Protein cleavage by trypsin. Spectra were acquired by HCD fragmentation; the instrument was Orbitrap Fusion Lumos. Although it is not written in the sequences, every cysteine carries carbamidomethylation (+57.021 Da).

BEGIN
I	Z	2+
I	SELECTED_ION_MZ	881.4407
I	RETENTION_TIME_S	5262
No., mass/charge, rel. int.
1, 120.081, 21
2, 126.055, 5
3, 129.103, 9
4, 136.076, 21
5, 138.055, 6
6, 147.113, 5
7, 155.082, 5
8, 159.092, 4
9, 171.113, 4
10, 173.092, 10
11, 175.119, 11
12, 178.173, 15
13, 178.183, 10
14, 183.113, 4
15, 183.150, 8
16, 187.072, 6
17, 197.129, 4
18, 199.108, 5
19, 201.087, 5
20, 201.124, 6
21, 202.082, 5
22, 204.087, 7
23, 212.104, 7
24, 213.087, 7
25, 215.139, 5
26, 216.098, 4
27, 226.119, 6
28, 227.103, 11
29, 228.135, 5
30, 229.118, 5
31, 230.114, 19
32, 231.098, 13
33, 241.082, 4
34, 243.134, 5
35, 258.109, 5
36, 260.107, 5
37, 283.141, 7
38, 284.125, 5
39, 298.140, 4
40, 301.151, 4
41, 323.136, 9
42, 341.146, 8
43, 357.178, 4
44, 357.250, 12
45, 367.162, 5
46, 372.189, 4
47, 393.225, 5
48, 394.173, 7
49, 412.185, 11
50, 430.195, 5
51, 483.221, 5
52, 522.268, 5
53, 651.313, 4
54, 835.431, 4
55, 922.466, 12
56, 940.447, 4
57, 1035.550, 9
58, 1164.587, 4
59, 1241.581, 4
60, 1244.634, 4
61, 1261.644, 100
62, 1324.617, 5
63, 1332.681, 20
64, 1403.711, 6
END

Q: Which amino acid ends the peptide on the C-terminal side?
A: It is arginine (R).

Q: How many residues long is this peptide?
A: 17 residues.

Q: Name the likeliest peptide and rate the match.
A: EGATAAPELSALEEAFR (prob. 99%)

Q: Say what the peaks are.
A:
120.081	F immonium
155.082	int AT-H2O
173.092	int AT
175.119	y1
183.113	int LS-H2O
187.072	b2
199.108	int PE-CO
201.087	int EA
201.124	int LS
215.139	int EL-CO
227.103	int PE
230.114	a3
243.134	int EL
258.109	b3
298.140	int APE
301.151	int GATA
341.146	b4-H2O
393.225	y3
412.185	b5-H2O
430.195	b5
483.221	b6-H2O
522.268	y4
651.313	y5
835.431	y7
922.466	y8
1035.550	y9
1164.587	y10
1261.644	y11
1332.681	y12
1403.711	y13

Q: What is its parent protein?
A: Tubulin polymerization-promoting protein (Tppp, Q7TQD2, Mus musculus), residues 39 to 55.

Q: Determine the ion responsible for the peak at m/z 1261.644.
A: The ion at m/z 1261.644 is y11, corresponding to the last 11 residues (PELSALEEAFR), charge 1+.